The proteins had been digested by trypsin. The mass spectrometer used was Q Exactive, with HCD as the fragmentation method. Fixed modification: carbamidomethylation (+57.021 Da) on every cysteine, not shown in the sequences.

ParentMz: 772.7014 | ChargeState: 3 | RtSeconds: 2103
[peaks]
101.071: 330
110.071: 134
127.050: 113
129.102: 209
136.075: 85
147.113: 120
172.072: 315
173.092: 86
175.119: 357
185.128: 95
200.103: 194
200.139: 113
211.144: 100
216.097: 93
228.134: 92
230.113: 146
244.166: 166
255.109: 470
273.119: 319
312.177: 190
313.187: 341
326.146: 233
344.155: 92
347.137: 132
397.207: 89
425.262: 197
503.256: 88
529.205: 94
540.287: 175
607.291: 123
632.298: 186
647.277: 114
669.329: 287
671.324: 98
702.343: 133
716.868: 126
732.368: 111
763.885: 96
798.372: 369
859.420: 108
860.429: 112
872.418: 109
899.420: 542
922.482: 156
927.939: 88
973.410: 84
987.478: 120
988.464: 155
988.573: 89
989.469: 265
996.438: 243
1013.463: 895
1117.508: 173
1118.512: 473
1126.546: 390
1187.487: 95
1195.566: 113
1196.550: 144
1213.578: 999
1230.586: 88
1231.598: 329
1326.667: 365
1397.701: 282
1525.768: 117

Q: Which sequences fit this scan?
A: GNTATQM(ox)AQALSLNTEEDIHR - high, 99%

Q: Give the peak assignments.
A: {"101.071": "immonium Q", "110.071": "immonium H", "172.072": "b2", "173.092": "int. TA", "175.119": "y1", "200.103": "int. AQ", "200.139": "int. LN-28", "216.097": "int. NT", "228.134": "int. LN", "230.113": "int. TQ", "255.109": "b3-18", "273.119": "b3", "312.177": "y2", "326.146": "b4-18", "344.155": "b4", "347.137": "int. QM(ox)A", "425.262": "y3", "540.287": "y4", "607.291": "y10^2", "669.329": "y5", "798.372": "y6", "872.418": "y15^2", "899.420": "y7", "927.939": "y16-17^2", "973.410": "b10-17", "996.438": "y8-17", "1013.463": "y8", "1126.546": "y9", "1195.566": "y10-18", "1196.550": "y10-17", "1213.578": "y10", "1326.667": "y11", "1397.701": "y12", "1525.768": "y13"}
Probable co-eluting peptide: IAQLEEQVEQEAR/2 at m/z 771.89, with b2 185.128, b3 313.187, y4 503.256, y5 632.298, y7 859.420, y8 988.464, y9 1117.508, y10 1230.586